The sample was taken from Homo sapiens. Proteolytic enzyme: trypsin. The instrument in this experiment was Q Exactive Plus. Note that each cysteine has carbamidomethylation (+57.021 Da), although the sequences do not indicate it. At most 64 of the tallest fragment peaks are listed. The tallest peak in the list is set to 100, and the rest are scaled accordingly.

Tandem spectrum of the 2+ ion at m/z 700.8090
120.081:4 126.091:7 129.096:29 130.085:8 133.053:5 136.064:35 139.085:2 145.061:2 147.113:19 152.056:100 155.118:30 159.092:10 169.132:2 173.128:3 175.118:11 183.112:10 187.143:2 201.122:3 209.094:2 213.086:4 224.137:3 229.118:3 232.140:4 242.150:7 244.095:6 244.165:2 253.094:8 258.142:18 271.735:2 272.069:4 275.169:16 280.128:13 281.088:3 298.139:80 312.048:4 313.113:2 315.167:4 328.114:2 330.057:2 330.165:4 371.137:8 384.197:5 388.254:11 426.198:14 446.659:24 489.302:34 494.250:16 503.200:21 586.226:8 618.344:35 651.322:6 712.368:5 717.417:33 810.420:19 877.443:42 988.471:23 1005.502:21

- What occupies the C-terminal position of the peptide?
  K = lysine.

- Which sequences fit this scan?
  * S[Phospho]LDQCVETLQK (0.99)

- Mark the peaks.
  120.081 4 none
126.091 7 none
129.096 29 none
130.085 8 y1-NH3
133.053 5 none
136.064 35 none
139.085 2 none
145.061 2 none
147.113 19 y1
152.056 100 none
155.118 30 none
159.092 10 none
169.132 2 none
173.128 3 none
175.118 11 none
183.112 10 b2-H3PO4
187.143 2 none
201.122 3 internal LD-CO
209.094 2 none
213.086 4 none
224.137 3 none
229.118 3 internal LD
232.140 4 none
242.150 7 internal LQ
244.095 6 internal DQ
244.165 2 none
253.094 8 a2
258.142 18 y2-NH3
271.735 2 none
272.069 4 none
275.169 16 y2
280.128 13 none
281.088 3 b2
298.139 80 b3-H3PO4
312.048 4 none
313.113 2 none
315.167 4 none
328.114 2 none
330.057 2 none
330.165 4 internal VET
371.137 8 none
384.197 5 none
388.254 11 y3
426.198 14 b4-H3PO4
446.659 24 none
489.302 34 y4
494.250 16 y8-H2O++
503.200 21 none
586.226 8 b5-H3PO4
618.344 35 y5
651.322 6 none
712.368 5 none
717.417 33 y6
810.420 19 none
877.443 42 y7
988.471 23 y8-NH3
1005.502 21 y8